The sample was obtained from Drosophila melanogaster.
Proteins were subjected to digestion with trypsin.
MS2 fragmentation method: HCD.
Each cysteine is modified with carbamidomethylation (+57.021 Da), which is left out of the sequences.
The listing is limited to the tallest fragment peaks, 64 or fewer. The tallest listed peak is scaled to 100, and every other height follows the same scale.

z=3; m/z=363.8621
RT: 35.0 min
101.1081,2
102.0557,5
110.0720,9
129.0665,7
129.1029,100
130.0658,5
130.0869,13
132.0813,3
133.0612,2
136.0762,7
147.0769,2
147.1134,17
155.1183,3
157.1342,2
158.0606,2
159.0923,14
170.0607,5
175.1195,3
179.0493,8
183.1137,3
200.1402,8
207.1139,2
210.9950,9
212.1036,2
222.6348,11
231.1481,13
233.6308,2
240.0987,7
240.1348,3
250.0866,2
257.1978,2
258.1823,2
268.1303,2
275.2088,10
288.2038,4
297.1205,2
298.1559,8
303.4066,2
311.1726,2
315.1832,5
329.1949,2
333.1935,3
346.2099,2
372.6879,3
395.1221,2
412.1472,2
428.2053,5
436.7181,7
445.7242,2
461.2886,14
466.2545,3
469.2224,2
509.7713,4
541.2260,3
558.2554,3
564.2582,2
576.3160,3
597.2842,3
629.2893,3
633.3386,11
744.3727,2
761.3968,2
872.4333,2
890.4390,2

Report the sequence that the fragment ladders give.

The neutral mass calculated from the precursor m/z 363.8621 and charge 3+ is 1088.564 Da.

y fragments, read from the C-terminus, starting with one water and one proton (19.018):
y1 147.1134: +128.0956 = K
y2 275.2088: +128.0954 = K
y3 461.2886: +186.0798 = W
y4 576.3160: +115.0274 = D
y5 633.3386: +57.0226 = G
y6 761.3968: +128.0582 = Q
y7 890.4390: +129.0422 = E
From the end of the y ladder to the whole peptide (MH+): 199.13 = a gap consistent with A + K

In the b series, reading runs from the N-terminus and begins at a proton (1.007):
b2 200.1402: +199.1329 = a gap consistent with A + K
b? 629.2893: +429.1491 = an open gap
Going from the last b ion to the whole peptide (MH+ minus water): 442.27 = an open gap

So far the sequence reads {199.1329}EQGDWKK, with masses in place of the unread parts.

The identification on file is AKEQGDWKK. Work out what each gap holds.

The gap of 199.1329 is AK, calculated 199.132.
Whole peptide: calculated 1088.561 Da, measured 1088.564.

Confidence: secure
Ions assigned: 101.1081: imm K, 102.0557: imm E, 129.1029: y1-H2O, 130.0869: y1-NH3, 147.1134: y1, 159.0923: imm W, 183.1137: b2-NH3, 200.1402: b2, 222.6348: y3-NH3++, 231.1481: y3++, 257.1978: y2-H2O, 258.1823: y2-NH3, 275.2088: y2, 311.1726: b3-H2O, 372.6879: y6-NH3++, 436.7181: y7-H2O++, 445.7242: y7++, 461.2886: y3, 509.7713: y8++, 576.3160: y4, 629.2893: b6, 633.3386: y5, 744.3727: y6-NH3, 761.3968: y6, 872.4333: y7-H2O, 890.4390: y7